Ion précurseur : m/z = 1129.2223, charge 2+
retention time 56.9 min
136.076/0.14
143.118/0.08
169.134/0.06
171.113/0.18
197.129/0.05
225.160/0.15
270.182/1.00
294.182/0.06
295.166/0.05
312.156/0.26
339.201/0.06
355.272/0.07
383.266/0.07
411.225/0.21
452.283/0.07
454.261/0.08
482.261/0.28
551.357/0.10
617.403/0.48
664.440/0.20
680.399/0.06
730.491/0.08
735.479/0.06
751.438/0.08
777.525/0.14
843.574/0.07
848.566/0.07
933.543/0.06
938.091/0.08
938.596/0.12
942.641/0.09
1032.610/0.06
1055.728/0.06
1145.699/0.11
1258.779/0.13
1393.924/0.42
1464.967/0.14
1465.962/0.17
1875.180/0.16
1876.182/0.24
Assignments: y2 +FK (294.182), y5 +PLL (617.403), y6 +I (730.491), y7 +L (843.574), y8 +V (942.641), y9 +I (1055.728), y12 +PIQ (1393.924), y13 +A (1464.967), y17 (1875.180), y17²⁺ (938.091), b2 +GL (171.113), b3 +V (270.182), b4 +I (383.266), a2 (143.118), a4 (355.272), int. PV-CO (169.134), int. PV (197.129), int. PVD (312.156), int. PIQ (339.201), int. PVDV (411.225), int. PVDVA (482.261), int. PIQIV (551.357), int. PIQIVL (664.440), y17²⁺+i (938.596), y13+i (1465.962), y17+i (1876.182)
Possible sequences:
1) GLVIPVDVAPIQIVLIPLLFK | 0.99
Modified residues: none
Error: +3.3 ppm
Share of listed intensity explained: 79%
Cleavages seen: 11 of 20
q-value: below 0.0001
Species: Methanococcus maripaludis
Order taken from the database: G1-L2, P5-V8, P10-Q12, P17-L19, F20-K21

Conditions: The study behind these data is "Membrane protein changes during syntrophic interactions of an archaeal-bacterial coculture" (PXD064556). Species listed for the study: Nitratidesulfovibrio vulgaris str. Hildenborough and Methanococcus maripaludis S2. Recorded for this sample: treatment: monoculture; material: whole cells; medium: CCMA medium, anaerobic, 37 °C; time: stationary phase. Digest: trypsin. Spectra from Orbitrap Exploris 480, fragmentation method HCD.